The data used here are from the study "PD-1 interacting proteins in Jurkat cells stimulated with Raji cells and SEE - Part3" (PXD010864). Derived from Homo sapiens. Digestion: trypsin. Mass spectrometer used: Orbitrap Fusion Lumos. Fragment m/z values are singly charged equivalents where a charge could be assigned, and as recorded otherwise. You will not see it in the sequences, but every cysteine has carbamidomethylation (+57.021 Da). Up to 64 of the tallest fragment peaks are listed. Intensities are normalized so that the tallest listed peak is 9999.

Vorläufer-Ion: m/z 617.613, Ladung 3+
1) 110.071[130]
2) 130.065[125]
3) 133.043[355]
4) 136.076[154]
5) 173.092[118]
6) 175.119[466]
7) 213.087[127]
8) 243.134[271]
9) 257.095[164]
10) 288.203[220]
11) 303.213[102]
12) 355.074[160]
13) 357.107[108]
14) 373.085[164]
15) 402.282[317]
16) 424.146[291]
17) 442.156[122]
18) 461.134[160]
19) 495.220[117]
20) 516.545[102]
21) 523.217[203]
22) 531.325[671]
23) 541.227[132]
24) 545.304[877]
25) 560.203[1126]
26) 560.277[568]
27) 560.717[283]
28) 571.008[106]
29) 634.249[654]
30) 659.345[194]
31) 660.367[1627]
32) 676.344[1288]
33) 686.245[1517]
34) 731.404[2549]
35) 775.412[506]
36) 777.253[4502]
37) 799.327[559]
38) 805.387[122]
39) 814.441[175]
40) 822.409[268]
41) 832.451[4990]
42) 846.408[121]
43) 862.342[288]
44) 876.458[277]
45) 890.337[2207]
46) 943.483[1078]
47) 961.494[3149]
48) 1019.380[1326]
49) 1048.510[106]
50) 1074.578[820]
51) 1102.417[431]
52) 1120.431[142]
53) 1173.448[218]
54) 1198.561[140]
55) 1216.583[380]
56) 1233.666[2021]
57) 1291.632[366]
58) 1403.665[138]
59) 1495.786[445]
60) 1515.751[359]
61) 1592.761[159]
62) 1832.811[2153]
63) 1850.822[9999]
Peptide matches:
1. M[+15.9949]E[-18.0106]DSVGCLETAEEVKR | 0.35
2. M[+15.9949]ED[-18.0106]SVGCLETAEEVKR | 0.35
3. M[+15.9949]EDS[-18.0106]VGCLETAEEVKR | 0.20
From protein: Myosin-9 (MYH9, P35579) | Neutral mass: 1849.817 Da
Explained peaks under the best match: 175.119: y1, 303.213: y2, 402.282: y3, 531.325: y4, 660.367: y5, 731.404: y6, 832.451: y7, 961.494: y8, 1074.578: y9, 1291.632: y11, 1592.761: y14, 461.134: b4, 560.203: b5, 777.253: b7, 890.337: b8, 1019.380: b9, 1120.431: b10, 814.441: y7-H2O, 943.483: y8-H2O, 1102.417: b10-H2O, 1173.448: b11-H2O, 862.342: a8, 1850.822: precursor, 173.092: int TA, 243.134: int LE, 133.043: imm. C(cam)